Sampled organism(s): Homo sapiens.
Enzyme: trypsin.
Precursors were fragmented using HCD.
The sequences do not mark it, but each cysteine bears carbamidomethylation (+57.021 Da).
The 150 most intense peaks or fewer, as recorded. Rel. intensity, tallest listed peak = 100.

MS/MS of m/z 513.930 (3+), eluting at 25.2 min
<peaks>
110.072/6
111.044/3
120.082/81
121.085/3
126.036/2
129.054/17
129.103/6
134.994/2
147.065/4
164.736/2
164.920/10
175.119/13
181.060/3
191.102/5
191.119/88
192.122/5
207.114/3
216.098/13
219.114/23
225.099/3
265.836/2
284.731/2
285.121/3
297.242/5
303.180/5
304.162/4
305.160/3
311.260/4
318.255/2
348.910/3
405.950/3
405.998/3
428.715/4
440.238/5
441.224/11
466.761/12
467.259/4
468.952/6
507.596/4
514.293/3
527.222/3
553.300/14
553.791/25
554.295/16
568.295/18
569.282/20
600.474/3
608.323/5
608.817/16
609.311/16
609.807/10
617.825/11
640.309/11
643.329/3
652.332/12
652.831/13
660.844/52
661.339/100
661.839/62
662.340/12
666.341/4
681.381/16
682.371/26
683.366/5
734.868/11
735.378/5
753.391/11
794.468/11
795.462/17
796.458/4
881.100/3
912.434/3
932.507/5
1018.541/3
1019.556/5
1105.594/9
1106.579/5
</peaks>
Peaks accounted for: 175.119 -> y1 +R, 303.180 -> y2 +Q, 440.238 -> y3 +H, 569.282 -> y4 +Q[Deamidated], 682.371 -> y5 +I, 795.462 -> y6 +L, 932.507 -> y7 +H, 466.761 -> y7^2, 1019.556 -> y8 +S, 1106.579 -> y9 +S, 553.791 -> y9^2, 617.825 -> y10^2 +Q, 661.339 -> y11^2 +S, 734.868 -> y12^2 +F, 219.114 -> b2 +AF, 608.817 -> y10-H2O^2, 609.311 -> y10-NH3^2, 652.332 -> y11-H2O^2, 652.831 -> y11-NH3^2, 191.119 -> a2, 216.098 -> internal SQ, 225.099 -> internal SH, 110.072 -> imm. H, 120.082 -> imm. F, 121.085 -> imm. F 13C, 192.122 -> a2 13C, 467.259 -> y7^2 13C, 554.295 -> y9^2 13C, 661.839 -> y11^2 13C, 662.340 -> y11^2 13C2, 796.458 -> y6 13C
Possible identities:
* AFSQSSHLIQ[Deamidated]HQR: 60%
* AFSQSSHLIQHQ[Deamidated]R: 35%
Same sequence; the site is what is uncertain.
Precursor neutral mass: 1538.768 Da